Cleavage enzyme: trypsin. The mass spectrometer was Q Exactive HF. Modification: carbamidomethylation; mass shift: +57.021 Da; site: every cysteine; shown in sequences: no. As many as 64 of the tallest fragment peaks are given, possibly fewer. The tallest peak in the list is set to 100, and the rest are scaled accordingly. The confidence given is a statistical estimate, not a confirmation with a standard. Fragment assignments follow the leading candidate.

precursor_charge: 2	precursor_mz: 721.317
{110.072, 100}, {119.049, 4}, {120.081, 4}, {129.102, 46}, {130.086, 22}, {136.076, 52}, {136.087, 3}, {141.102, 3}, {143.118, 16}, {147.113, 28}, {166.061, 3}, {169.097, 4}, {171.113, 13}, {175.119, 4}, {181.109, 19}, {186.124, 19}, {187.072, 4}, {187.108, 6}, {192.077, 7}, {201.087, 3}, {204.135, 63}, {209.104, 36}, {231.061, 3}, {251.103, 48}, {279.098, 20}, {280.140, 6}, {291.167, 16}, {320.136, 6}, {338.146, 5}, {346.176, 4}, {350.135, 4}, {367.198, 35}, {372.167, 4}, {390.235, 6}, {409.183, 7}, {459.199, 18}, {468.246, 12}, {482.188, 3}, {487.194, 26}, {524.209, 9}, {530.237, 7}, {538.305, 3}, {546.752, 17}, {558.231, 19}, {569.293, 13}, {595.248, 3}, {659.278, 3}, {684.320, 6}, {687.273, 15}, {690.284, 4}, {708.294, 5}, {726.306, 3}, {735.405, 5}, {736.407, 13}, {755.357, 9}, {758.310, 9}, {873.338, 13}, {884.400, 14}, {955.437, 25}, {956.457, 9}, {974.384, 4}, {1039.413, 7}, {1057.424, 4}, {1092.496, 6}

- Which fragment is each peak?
  y1 +K 147.113
y2 +G 204.135
y3 +Y 367.198
y4 +T 468.246
y5 +T 569.293
y6 +D 684.320
y7 +A 755.357
y8 +E 884.400
y9 +A 955.437
y10 +H 1092.496
y10(2+) 546.752
b2 +DY 279.098
b3 +A 350.135
b4 +H 487.194
b5 +A 558.231
b6 +E 687.273
b7 +A 758.310
b8 +D 873.338
b9 +T 974.384
y1-18 129.102
y1-17 130.086
y2-18 186.124
y2-17 187.108
b10-18 1057.424
a2 251.103
a4 459.199
a5 530.237
a6 659.278
AH-28 internal 181.109
AD internal 187.072
AE internal 201.087
AH internal 209.104
AHA internal 280.140
HAE-18 internal 320.136
HAE internal 338.146
YAH internal 372.167
AHAE internal 409.183
immonium H 110.072
immonium Y 136.076

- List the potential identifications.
  DYAHAEADTTYGK 0.99

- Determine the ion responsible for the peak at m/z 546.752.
  m/z 546.752 is due to y10(2+), that is, the last 10 residues (HAEADTTYGK), charge 2+.